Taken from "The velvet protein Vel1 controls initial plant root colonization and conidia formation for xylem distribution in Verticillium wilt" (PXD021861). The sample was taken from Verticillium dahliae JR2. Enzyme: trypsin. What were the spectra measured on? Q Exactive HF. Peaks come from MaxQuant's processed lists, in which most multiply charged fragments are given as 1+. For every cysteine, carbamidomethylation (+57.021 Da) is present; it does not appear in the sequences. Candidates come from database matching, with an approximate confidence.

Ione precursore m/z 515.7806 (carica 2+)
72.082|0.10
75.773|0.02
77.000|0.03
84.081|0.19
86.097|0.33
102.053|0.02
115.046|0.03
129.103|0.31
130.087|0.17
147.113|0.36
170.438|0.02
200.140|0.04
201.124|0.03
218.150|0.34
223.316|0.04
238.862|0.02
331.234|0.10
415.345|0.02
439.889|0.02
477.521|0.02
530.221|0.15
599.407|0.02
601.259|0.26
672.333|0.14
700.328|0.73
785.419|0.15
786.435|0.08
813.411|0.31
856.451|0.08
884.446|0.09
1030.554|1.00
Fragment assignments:
V immonium	72.082
K-NH3 immonium	84.081
L/I immonium	86.097
y1-H2O	129.103
y1-NH3	130.087
y1	147.113
y2-H2O	200.140
y2-NH3	201.124
y2	218.150
y3	331.234
b4	530.221
b5	601.259
a6	672.333
b6	700.328
a7	785.419
b7	813.411
y8-H2O	856.451
b8	884.446
prec	1030.554
Proposed peptide: REEDAVIAK
Confidence: 99%
Modifications: none | Calculated mass: 1029.5455 Da | Explained intensity: 93% | Cleavages seen: 5 of 8 | Protein: HAD-superfamily hydrolase (BJF96_g6066, A0A2J8D7C1) | Species: Verticillium dahliae | Precursor neutral mass: 1029.547 Da